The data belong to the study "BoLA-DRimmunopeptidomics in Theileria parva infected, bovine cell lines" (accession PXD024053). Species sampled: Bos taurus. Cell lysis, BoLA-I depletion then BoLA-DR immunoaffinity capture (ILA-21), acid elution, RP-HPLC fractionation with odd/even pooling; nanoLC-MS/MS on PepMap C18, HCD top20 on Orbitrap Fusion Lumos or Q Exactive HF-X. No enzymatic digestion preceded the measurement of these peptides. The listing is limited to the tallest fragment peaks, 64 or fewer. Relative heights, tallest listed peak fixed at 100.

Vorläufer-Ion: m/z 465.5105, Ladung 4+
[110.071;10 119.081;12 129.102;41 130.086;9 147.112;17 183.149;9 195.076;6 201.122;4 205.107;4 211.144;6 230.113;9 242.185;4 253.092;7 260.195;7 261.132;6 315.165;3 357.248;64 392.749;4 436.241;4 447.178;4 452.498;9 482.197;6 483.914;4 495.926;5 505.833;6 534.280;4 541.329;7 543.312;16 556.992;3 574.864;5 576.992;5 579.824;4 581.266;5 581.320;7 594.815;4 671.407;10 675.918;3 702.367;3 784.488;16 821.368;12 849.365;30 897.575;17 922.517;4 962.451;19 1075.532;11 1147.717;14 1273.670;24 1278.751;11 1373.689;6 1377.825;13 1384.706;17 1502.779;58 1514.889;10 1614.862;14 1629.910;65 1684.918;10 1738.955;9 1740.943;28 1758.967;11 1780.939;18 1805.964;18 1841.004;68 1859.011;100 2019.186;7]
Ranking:
1. TQDHVMHLLLKADPLK, probability 0.99
Mods: none
Elemental formula: C83H139N23O23S
Share of listed intensity explained: 68%
Backbone bonds with an ion: 13 of 15
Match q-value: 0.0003
Observed mass: 1858.013 Da
Residues whose order the peaks leave open: T1-Q2, A12-D13
Fragment assignments:
m/z 110.071: imm. H
m/z 129.102: y(1)-H2O
m/z 130.086: y(1)-NH3
m/z 147.112: y(1)
m/z 183.149: PL-CO internal
m/z 211.144: PL internal
m/z 230.113: b(2)
m/z 242.185: y(2)-H2O
m/z 253.092: DH internal
m/z 260.195: y(2)
m/z 315.165: KAD internal
m/z 357.248: y(3)
m/z 392.749: y(7) 2+
m/z 482.197: b(4)
m/z 505.833: y(9) 2+
m/z 543.312: y(5)
m/z 581.266: b(5)
m/z 594.815: b(10) 2+
m/z 671.407: y(6)
m/z 784.488: y(7)
m/z 821.368: a(7)
m/z 849.365: b(7)
m/z 897.575: y(8)
m/z 962.451: b(8)
m/z 1075.532: b(9)
m/z 1147.717: y(10)
m/z 1278.751: y(11)
m/z 1377.825: y(12)
m/z 1502.779: b(13)
m/z 1514.889: y(13)
m/z 1629.910: y(14)
m/z 1740.943: y(15)-NH3
m/z 1859.011: parent